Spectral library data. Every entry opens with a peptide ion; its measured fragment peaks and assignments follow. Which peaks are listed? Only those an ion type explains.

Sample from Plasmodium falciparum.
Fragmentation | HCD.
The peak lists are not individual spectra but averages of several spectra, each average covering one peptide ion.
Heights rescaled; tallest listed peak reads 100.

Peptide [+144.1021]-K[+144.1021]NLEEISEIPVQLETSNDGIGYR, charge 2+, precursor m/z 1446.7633
145.108 10 cleaved tag
175.119 21 y1
395.204 11 y3
531.352 18 b2
565.309 100 y5
616.441 14 a3
644.438 15 b3
745.486 9 a4
773.479 39 b4
902.521 50 b5
982.462 14 y9
1015.607 25 b6
1213.679 9 b8-H2O
1231.684 29 b8
1344.771 21 b9
1438.253 12 precursor-NH3^2
1548.771 32 y14
How sure: very high, 99%

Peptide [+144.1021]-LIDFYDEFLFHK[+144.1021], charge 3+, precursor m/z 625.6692
110.072 24 imm(H)
136.076 77 imm(Y)
145.108 23 cleaved tag
214.641 36 y2^2
215.139 20 y2^2 isotope
258.194 16 b1
288.177 17 y3^2
291.216 100 y1
371.279 14 b2
428.275 70 y2
486.302 47 b3
575.344 55 y3
633.376 40 b4
688.427 19 y4
796.436 12 b5
911.466 50 b6
1040.509 38 b7
1187.574 10 b8
How sure: very high, 99%

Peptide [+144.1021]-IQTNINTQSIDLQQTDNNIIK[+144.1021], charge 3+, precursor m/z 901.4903
145.105 28 cleaved tag
230.194 4 a1
258.189 7 b1
291.210 100 y1
316.145 5 internal SID
342.171 6 internal NIN
344.114 4 internal DNN
386.246 11 b2
404.293 37 y2
469.282 6 b3-H2O
487.293 6 b3
517.376 7 y3
583.325 6 b4-H2O
631.419 4 y4
714.419 24 b5
745.461 6 y5
828.462 12 b6
860.492 4 y6
929.513 4 b7
961.536 6 y7
How sure: very high, 99%

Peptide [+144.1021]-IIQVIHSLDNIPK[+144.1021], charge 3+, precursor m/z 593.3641
145.109 11 cleaved tag
258.193 3 b1
291.215 35 y1
370.257 9 y2-H2O
388.268 100 y2
424.778 5 b6^2
453.211 3 internal HSLD
459.288 5 b7-H2O^2
468.293 8 b7^2
499.336 24 b3
501.352 4 y3
525.297 3 y8-H2O^2
534.301 4 y8^2
570.409 3 a4
582.349 14 b9^2
587.360 7 precursor-H2O^3
598.405 37 b4
615.395 7 y4
639.374 10 b10^2
695.909 3 b11^2
711.489 16 b5
730.422 5 y5
843.507 4 y6
930.540 4 y7
How sure: very high, 99%

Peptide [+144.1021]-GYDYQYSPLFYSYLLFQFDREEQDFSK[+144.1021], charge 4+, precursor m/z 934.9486
136.076 100 imm(Y)
183.149 26 internal PL-CO
211.144 27 internal PL
251.104 11 internal YS
291.215 26 y1
298.178 9 internal SPL
358.214 12 internal PLF
378.248 17 y2
480.222 46 b3
525.317 37 y3
640.346 13 y4
643.286 29 b4
722.846 17 y10^2
771.344 77 b5
786.878 11 y11^2
860.409 56 y12^2
916.951 47 y13^2
973.489 29 y14^2
1003.430 37 b7-H2O
1021.438 36 b7
1055.026 20 y15^2
1098.540 40 y16^2
1180.075 28 y17^2
1231.579 23 b9
1253.603 17 y18^2
1254.106 30 y18^2 isotope
1358.676 16 y20^2
How sure: very high, 99%

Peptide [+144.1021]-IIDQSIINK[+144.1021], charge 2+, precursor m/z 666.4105
145.109 51 cleaved tag
230.198 10 a1
258.193 12 b1
291.215 81 y1
388.231 37 y2-NH3
405.258 71 y2
486.304 100 b3
501.315 7 y3-NH3
518.342 83 y3
614.362 36 b4
631.428 29 y4
657.901 21 precursor-NH3^2
683.388 20 b5-H2O
718.458 40 y5
796.470 16 b6-H2O
829.491 19 y6-NH3
846.517 29 y6
961.545 27 y7
1074.626 17 y8
How sure: very high, 99%